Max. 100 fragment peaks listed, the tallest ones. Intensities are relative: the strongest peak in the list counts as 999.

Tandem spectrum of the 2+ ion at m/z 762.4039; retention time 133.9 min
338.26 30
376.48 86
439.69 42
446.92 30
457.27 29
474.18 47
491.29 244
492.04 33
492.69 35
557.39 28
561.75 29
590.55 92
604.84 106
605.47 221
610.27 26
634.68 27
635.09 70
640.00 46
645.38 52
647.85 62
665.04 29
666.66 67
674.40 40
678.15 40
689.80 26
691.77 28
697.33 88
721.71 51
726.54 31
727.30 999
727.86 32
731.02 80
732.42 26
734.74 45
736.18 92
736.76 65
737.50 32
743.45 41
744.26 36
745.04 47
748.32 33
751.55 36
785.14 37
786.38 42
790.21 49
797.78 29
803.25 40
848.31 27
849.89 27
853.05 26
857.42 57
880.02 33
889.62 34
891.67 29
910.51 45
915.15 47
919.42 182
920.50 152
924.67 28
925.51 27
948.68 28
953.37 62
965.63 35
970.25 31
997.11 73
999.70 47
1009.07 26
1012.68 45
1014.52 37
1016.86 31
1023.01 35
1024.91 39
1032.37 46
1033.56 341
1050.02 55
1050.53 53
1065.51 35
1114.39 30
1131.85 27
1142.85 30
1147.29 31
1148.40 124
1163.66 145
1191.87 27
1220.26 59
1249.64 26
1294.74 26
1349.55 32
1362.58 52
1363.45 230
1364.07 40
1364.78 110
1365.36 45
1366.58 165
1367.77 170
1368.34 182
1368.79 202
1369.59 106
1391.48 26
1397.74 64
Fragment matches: y4 605.47, y7 1033.56, y8 1148.40, b1 376.48, b2 491.29, b5 919.42, b6 1050.53, b7 1163.66, y3-NH3 457.27
Ranking:
1. [TMTpro]-ADIWEMLWR (confidence 99%)
Molecular formula: C65[13C]7H107N15[15N]2O17S | Matched intensity: 20% | From protein: Melanoma-associated antigen E1 (Magee1, Q6PCZ4) | Organism: Mus musculus | Observed mass: 1522.793 Da | Stretches of unproven order: I3-E5, W8-R9

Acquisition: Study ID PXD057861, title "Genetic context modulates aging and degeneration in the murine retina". Organism(s): Mus musculus. Proteins were digested with trypsin. Instrument and fragmentation method: Orbitrap Eclipse, CID. MS2 resolution: low (0.5 m/z tolerance).